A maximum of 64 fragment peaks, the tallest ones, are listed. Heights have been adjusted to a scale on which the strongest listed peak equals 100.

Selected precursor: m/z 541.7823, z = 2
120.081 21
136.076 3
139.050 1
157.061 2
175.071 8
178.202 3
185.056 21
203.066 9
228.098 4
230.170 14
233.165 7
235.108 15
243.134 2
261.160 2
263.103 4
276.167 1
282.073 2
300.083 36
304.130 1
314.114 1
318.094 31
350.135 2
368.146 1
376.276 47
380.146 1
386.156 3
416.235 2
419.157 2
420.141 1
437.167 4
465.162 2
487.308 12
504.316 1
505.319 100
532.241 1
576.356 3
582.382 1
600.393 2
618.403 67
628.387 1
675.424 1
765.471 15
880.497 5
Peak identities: 376.276 y1 +K[+229.1629], 505.319 y2 +E, 618.403 y3 +L, 765.471 y4 +F, 880.497 y5 +D, 203.066 b2 +DS, 318.094 b3 +D, 465.162 b4 +F, 487.308 y2-H2O, 600.393 y3-H2O, 185.056 b2-H2O, 300.083 b3-H2O, 175.071 a2, 437.167 a4, 233.165 internal FL-CO, 235.108 internal DF-CO, 243.134 internal LE, 261.160 internal FL, 263.103 internal DF, 350.135 internal SDF, 120.081 imm(F), 230.170 intact tag
Sequence: DSDFLEK[+229.1629]
How sure: 98%
Other contenders: nothing close
PTMs: a TMT 6/10/11-plex tag on K7
Elemental formula: C45[13C]4H76N9[15N]O17
Theoretical neutral mass: 1081.5494 Da
Error: +0.6 ppm
Intensity explained: 92%
Protein match: Acyl-coenzyme A diphosphatase NUDT19 (Nudt19, P11930)
Observed mass: 1081.550 Da

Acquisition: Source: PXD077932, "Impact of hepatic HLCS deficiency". Source species: Mus musculus. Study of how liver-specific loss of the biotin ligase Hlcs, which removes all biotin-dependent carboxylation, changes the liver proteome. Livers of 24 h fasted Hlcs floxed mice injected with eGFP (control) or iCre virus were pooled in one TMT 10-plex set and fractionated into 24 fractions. Sample conditions: run type: fraction series; material: liver; genotype: Hlcs floxed; time: 24 h fasted; tmt mix: eGFP-injected control and iCre-injected Hlcs liver knockout; fraction: 5. Protease for the digest: trypsin. Instrument: Orbitrap Fusion Lumos; fragmentation: HCD.